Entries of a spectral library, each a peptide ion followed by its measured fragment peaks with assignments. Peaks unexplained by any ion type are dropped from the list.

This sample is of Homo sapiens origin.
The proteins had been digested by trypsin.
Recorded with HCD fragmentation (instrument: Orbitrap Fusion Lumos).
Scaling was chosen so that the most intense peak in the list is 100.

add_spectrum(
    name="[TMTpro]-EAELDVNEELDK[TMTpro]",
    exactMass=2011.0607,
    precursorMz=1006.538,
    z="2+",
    peaks=[(305.214, 21, "intact tag"), (434.257, 46, "b1"), (451.320, 90, "y1"), (505.295, 22, "b2"), (566.347, 35, "y2"), (634.337, 51, "b3"), (679.431, 31, "y3"), (747.422, 28, "b4"), (808.474, 23, "y4"), (862.448, 100, "b5"), (937.517, 19, "y5"), (961.516, 39, "b6"), (997.532, 24, "precursor-H2O²⁺"), (1051.559, 42, "y6"), (1075.560, 24, "b7"), (1150.627, 42, "y7"), (1204.601, 30, "b8"), (1265.654, 27, "y8"), (1333.644, 37, "b9"), (1378.738, 23, "y9"), (1446.728, 20, "b10"), (1507.779, 11, "y10"), (1561.756, 53, "b11"), (1578.815, 24, "y11")]
)
Estimated confidence: 99%

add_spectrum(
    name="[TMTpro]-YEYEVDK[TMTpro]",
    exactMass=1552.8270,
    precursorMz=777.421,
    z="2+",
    peaks=[(305.214, 40, "intact tag"), (451.320, 100, "y1"), (468.278, 49, "b1"), (566.347, 46, "y2"), (597.320, 57, "b2"), (665.416, 40, "y3"), (760.384, 31, "b3"), (794.459, 27, "y4"), (889.427, 74, "b4"), (957.521, 38, "y5"), (988.495, 47, "b5"), (1086.563, 31, "y6"), (1103.522, 87, "b6")]
)
Estimated confidence: 99%

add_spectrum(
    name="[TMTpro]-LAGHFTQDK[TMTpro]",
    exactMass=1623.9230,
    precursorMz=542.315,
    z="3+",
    peaks=[(110.071, 59, "imm(H)"), (120.081, 30, "imm(F)"), (305.214, 12, "intact tag"), (338.701, 7, "y3-H2O²⁺"), (342.212, 83, "b4²⁺"), (415.746, 13, "b5²⁺"), (418.299, 13, "b1"), (451.320, 48, "y1"), (457.264, 16, "b6-H2O²⁺"), (466.270, 14, "b6²⁺"), (489.336, 16, "b2"), (536.312, 11, "precursor-H2O³⁺"), (546.357, 100, "b3"), (566.347, 40, "y2"), (587.812, 5, "b8²⁺"), (655.421, 18, "a4"), (677.379, 13, "y3-NH3"), (683.416, 34, "b4"), (694.405, 25, "y3"), (795.453, 48, "y4"), (942.521, 16, "y5")]
)
Estimated confidence: 99%